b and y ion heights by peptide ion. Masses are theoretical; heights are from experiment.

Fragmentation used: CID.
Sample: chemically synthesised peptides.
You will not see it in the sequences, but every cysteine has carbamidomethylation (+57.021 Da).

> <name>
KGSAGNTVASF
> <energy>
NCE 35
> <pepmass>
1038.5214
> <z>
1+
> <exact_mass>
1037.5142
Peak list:
'324.155' '1' <y(3)>
'344.193' '5' <b(4)>
'401.214' '4' <b(5)>
'423.224' '4' <y(4)>
'515.257' '18' <b(6)>
'524.271' '5' <y(5)>
'616.305' '17' <b(7)>
'638.314' '1' <y(6)>
'695.336' '2' <y(7)>
'715.373' '100' <b(8)>
'766.373' '5' <y(8)>
'786.410' '73' <b(9)>
'853.405' '6' <y(9)>
'873.442' '73' <b(10)>
'910.427' '28' <y(10)>
END

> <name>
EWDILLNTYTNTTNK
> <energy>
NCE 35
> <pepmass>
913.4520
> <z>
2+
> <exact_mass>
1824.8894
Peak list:
'261.156' '1' <y(2)>
'316.129' '1' <b(2)>
'362.203' '5' <y(3)>
'431.156' '8' <b(3)>
'463.251' '9' <y(4)>
'544.240' '13' <b(4)>
'577.294' '17' <y(5)>
'585.293' '1' <y(10)++>
'641.836' '2' <y(11)++>
'657.324' '32' <b(5)>
'678.342' '37' <y(6)>
'698.378' '2' <y(12)++>
'755.891' '2' <y(13)++>
'770.408' '44' <b(6)>
'841.405' '35' <y(7)>
'848.931' '2' <y(14)++>
'884.451' '10' <b(7)>
'942.453' '32' <y(8)>
'985.499' '13' <b(8)>
'1056.496' '100' <y(9)>
'1148.562' '14' <b(9)>
'1169.580' '80' <y(10)>
'1249.610' '8' <b(10)>
'1282.664' '55' <y(11)>
'1363.653' '6' <b(11)>
'1395.748' '7' <y(12)>
'1464.701' '7' <b(12)>
'1510.775' '9' <y(13)>
'1565.748' '4' <b(13)>
'1679.791' '3' <b(14)>
END

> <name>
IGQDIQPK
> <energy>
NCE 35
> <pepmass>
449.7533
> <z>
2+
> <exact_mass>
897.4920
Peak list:
'147.113' '3' <y(1)>
'171.113' '23' <b(2)>
'243.158' '1' <y(4)++>
'244.166' '76' <y(2)>
'299.171' '24' <b(3)>
'364.701' '100' <y(6)++>
'372.224' '32' <y(3)>
'393.211' '6' <y(7)++>
'414.198' '33' <b(4)>
'485.308' '42' <y(4)>
'527.282' '17' <b(5)>
'600.335' '88' <y(5)>
'655.341' '44' <b(6)>
'728.394' '51' <y(6)>
'752.394' '3' <b(7)>
'785.415' '95' <y(7)>
END

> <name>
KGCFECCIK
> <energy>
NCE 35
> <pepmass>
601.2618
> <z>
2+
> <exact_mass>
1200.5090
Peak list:
'186.124' '2' <b(2)>
'247.115' '1' <b(4)++>
'260.197' '3' <y(2)>
'311.636' '3' <b(5)++>
'346.154' '6' <b(3)>
'355.154' '1' <y(5)++>
'391.652' '3' <b(6)++>
'420.228' '6' <y(3)>
'428.688' '1' <y(6)++>
'471.667' '4' <b(7)++>
'493.223' '5' <b(4)>
'508.704' '6' <y(7)++>
'528.209' '1' <b(8)++>
'537.214' '2' <y(8)++>
'580.258' '30' <y(4)>
'622.265' '15' <b(5)>
'709.301' '14' <y(5)>
'782.296' '8' <b(6)>
'856.369' '21' <y(6)>
'942.327' '20' <b(7)>
'1016.400' '17' <y(7)>
'1055.411' '42' <b(8)>
'1073.421' '100' <y(8)>
END

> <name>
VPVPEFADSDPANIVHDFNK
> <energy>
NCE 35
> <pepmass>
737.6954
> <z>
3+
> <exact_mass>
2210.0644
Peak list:
'261.156' '1' <y(2)>
'262.129' '1' <y(4)++>
'296.197' '4' <b(3)>
'330.659' '1' <y(5)++>
'380.193' '1' <y(6)++>
'393.250' '1' <b(4)>
'408.224' '3' <y(3)>
'436.735' '1' <y(7)++>
'493.756' '2' <y(8)++>
'522.292' '1' <b(5)>
'523.251' '3' <y(4)>
'529.275' '1' <y(9)++>
'577.801' '24' <y(10)++>
'635.315' '1' <y(11)++>
'660.310' '7' <y(5)>
'669.361' '1' <b(6)>
'678.831' '5' <y(12)++>
'740.398' '1' <b(7)>
'759.378' '9' <y(6)>
'771.863' '3' <y(14)++>
'845.397' '6' <y(15)++>
'855.425' '3' <b(8)>
'872.462' '2' <y(7)>
'902.431' '4' <b(17)++>
'909.918' '3' <y(16)++>
'942.457' '1' <b(9)>
'958.445' '100' <y(17)++>
'975.965' '1' <b(18)++>
'986.505' '3' <y(8)>
'1007.979' '14' <y(18)++>
'1032.987' '4' <b(19)++>
'1056.505' '3' <y(19)++>
'1057.484' '20' <b(10)>
'1057.542' '20' <y(9)>
'1154.536' '6' <b(11)>
'1154.595' '6' <y(10)>
'1225.573' '1' <b(12)>
'1269.622' '1' <y(11)>
'1339.616' '1' <b(13)>
'1356.654' '1' <y(12)>
'1452.701' '1' <b(14)>
'1471.681' '1' <y(13)>
'1542.718' '1' <y(14)>
'1551.769' '1' <b(15)>
'1689.787' '1' <y(15)>
END

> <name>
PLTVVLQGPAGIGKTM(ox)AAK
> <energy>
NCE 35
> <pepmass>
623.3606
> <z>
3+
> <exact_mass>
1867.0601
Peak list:
'211.144' '4' <b(2)>
'218.615' '1' <y(4)++>
'269.139' '1' <y(5)++>
'289.187' '1' <y(3)>
'312.192' '5' <b(3)>
'333.186' '1' <y(6)++>
'361.697' '2' <y(7)++>
'411.260' '6' <b(4)>
'418.239' '2' <y(8)++>
'436.222' '3' <y(4)>
'482.268' '3' <y(10)++>
'510.329' '15' <b(5)>
'530.795' '12' <y(11)++>
'559.305' '32' <y(12)++>
'623.335' '1' <y(13)++>
'623.413' '1' <b(6)>
'665.365' '6' <y(6)>
'666.406' '3' <b(14)++>
'679.877' '27' <y(14)++>
'716.930' '5' <b(15)++>
'722.387' '7' <y(7)>
'729.411' '45' <y(15)++>
'751.471' '8' <b(7)>
'790.447' '4' <b(16)++>
'808.493' '5' <b(8)>
'825.966' '10' <b(17)++>
'829.469' '100' <y(17)++>
'835.471' '11' <y(8)>
'861.485' '10' <b(18)++>
'886.011' '7' <y(18)++>
'892.492' '5' <y(9)>
'905.545' '1' <b(9)>
'963.529' '2' <y(10)>
'976.583' '1' <b(10)>
'1033.604' '2' <b(11)>
'1060.582' '1' <y(11)>
'1117.603' '1' <y(12)>
'1146.688' '1' <b(12)>
'1203.710' '1' <b(13)>
'1331.805' '1' <b(14)>
END

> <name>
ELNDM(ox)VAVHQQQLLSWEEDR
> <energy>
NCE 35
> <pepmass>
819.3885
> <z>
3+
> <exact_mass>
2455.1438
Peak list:
'243.134' '1' <b(2)>
'290.146' '10' <y(2)>
'357.177' '4' <b(3)>
'367.659' '2' <y(5)++>
'411.175' '3' <y(6)++>
'419.188' '15' <y(3)>
'467.717' '2' <y(7)++>
'472.204' '3' <b(4)>
'513.240' '5' <b(9)++>
'524.259' '3' <y(8)++>
'548.231' '35' <y(4)>
'577.269' '9' <b(10)++>
'588.288' '2' <y(9)++>
'619.239' '11' <b(5)>
'641.298' '13' <b(11)++>
'652.318' '6' <y(10)++>
'705.328' '35' <b(12)++>
'716.347' '8' <y(11)++>
'718.308' '8' <b(6)>
'734.310' '74' <y(5)>
'761.870' '44' <b(13)++>
'784.876' '100' <y(12)++>
'834.410' '23' <y(13)++>
'861.928' '33' <b(15)++>
'888.413' '8' <b(8)>
'919.463' '26' <y(15)++>
'934.427' '62' <y(7)>
'954.967' '8' <b(16)++>
'992.981' '16' <y(16)++>
'1019.489' '11' <b(17)++>
'1025.472' '4' <b(9)>
'1047.510' '23' <y(8)>
'1050.494' '34' <y(17)++>
'1084.010' '7' <b(18)++>
'1141.523' '15' <b(19)++>
'1153.531' '8' <b(10)>
'1164.058' '2' <y(19)++>
'1175.569' '16' <y(9)>
'1281.589' '5' <b(11)>
'1303.628' '2' <y(10)>
'1409.648' '2' <b(12)>
'1431.686' '1' <y(11)>
'1522.732' '1' <b(13)>
'1568.745' '1' <y(12)>
'1635.816' '1' <b(14)>
END

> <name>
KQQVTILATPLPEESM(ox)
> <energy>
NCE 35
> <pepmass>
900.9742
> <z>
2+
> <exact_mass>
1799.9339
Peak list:
'253.085' '1' <y(2)>
'257.161' '1' <b(2)>
'382.128' '1' <y(3)>
'385.219' '1' <b(3)>
'484.288' '4' <b(4)>
'492.298' '1' <b(9)++>
'511.170' '1' <y(4)>
'585.336' '3' <b(5)>
'597.366' '1' <b(11)++>
'608.223' '66' <y(5)>
'698.420' '34' <b(6)>
'710.414' '1' <b(13)++>
'721.307' '4' <y(6)>
'811.504' '33' <b(7)>
'818.360' '100' <y(7)>
'818.451' '100' <b(15)++>
'882.541' '70' <b(8)>
'919.408' '65' <y(8)>
'983.588' '84' <b(9)>
'990.445' '26' <y(9)>
'1080.641' '1' <b(10)>
'1103.529' '38' <y(10)>
'1193.725' '58' <b(11)>
'1216.613' '5' <y(11)>
'1290.778' '1' <b(12)>
'1317.661' '7' <y(12)>
'1416.729' '1' <y(13)>
'1419.821' '3' <b(13)>
'1544.788' '1' <y(14)>
'1548.863' '4' <b(14)>
'1635.895' '1' <b(15)>
END

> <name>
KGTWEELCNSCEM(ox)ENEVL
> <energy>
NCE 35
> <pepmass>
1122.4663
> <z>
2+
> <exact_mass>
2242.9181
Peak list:
'360.213' '1' <y(3)>
'473.251' '2' <b(4)>
'474.256' '2' <y(4)>
'602.293' '6' <b(5)>
'603.266' '2' <b(10)++>
'603.298' '2' <y(5)>
'683.282' '1' <b(11)++>
'731.336' '10' <b(6)>
'747.803' '1' <b(12)++>
'750.334' '3' <y(6)>
'821.321' '1' <b(13)++>
'844.420' '26' <b(7)>
'879.376' '4' <y(7)>
'885.842' '2' <b(14)++>
'942.863' '15' <b(15)++>
'1004.451' '14' <b(8)>
'1007.385' '97' <b(16)++>
'1039.407' '31' <y(8)>
'1056.919' '100' <b(17)++>
'1118.494' '1' <b(9)>
'1126.439' '1' <y(9)>
'1205.526' '10' <b(10)>
'1240.482' '7' <y(10)>
'1365.556' '7' <b(11)>
'1400.513' '10' <y(11)>
'1494.599' '8' <b(12)>
'1513.597' '4' <y(12)>
'1641.634' '6' <b(13)>
'1642.639' '8' <y(13)>
'1770.677' '7' <b(14)>
'1771.682' '7' <y(14)>
'1884.720' '1' <b(15)>
'1957.761' '1' <y(15)>
END